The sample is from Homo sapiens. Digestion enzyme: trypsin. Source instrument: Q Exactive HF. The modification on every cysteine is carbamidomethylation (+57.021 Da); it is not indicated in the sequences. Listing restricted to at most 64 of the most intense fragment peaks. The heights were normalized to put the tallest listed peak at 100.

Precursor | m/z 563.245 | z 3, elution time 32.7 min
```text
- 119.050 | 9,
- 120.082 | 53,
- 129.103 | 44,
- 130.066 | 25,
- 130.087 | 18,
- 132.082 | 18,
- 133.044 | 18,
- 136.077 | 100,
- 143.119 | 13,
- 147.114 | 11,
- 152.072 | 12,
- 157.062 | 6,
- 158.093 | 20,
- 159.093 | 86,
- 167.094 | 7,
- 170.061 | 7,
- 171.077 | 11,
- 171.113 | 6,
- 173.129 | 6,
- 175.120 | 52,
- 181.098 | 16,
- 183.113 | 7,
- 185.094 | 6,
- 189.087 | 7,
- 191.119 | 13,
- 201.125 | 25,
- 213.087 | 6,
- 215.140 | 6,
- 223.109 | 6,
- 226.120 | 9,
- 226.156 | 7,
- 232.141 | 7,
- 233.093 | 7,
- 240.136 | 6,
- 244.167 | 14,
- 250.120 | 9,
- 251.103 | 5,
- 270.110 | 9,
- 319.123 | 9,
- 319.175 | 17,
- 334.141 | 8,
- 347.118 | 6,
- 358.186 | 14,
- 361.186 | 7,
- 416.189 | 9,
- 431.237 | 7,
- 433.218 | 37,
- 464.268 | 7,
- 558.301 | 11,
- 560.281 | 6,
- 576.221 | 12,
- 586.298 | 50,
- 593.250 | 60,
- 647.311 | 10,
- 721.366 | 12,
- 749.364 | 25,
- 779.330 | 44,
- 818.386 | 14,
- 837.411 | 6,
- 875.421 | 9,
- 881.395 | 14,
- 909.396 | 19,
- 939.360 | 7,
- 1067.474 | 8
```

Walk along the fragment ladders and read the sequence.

For precursor m/z 563.245 and charge 3+: neutral mass 1686.713 Da.

The y ladder begins at 19.018 (water plus a proton) and is read from the C-terminus:
y1 175.120: +156.102 = R
y2 232.141: +57.021 = G
y3 319.175: +87.034 = S
y4 433.218: +114.043 = N
y5 593.250: +160.032 = C(+57.02)
y6 779.330: +186.080 = W
y7 939.360: +160.030 = C(+57.02)
From the end of the y ladder to the whole peptide (MH+): 748.36 = residues not identified by this step

b ladder (N-terminus first), start = proton (1.007):
b 358.186: +357.179 = residues not identified by this step
b 586.298: +228.112 = a gap that fits D + L/I, or E + V, or M + P (order open)
b 749.364: +163.066 = Y
b 909.396: +160.032 = C(+57.02)

The steps fix [357.179 Da][228.112 Da]YCWCNSGR, where a mass stands for residues that they leave open.

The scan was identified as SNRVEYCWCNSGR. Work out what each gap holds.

SNR accounts for the 357.179 gap (calc. 357.176).
VE accounts for the 228.112 gap (calc. 228.111).
Calculated mass 1686.699 Da; observed 1686.713 Da.

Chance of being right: 0.99
Ion assignments: y1+ +R = 175.120, y2+ +G = 232.141, y3+ +S = 319.175, y4+ +N = 433.218, y5+ +C = 593.250, y6+ +W = 779.330, y7+ +C = 939.360, b3+ +SNR = 358.186, b5+ +VE = 586.298, b6+ +Y = 749.364, b7+ +C = 909.396, y1-NH3+ = 158.093, y4-NH3+ = 416.189, y5-NH3+ = 576.221, a5+ = 558.301, a6+ = 721.366, a7+ = 881.395, int(CW-CO) = 319.123, int(CW) = 347.118, immonium C(cam) = 133.044, immonium Y = 136.077, immonium W = 159.093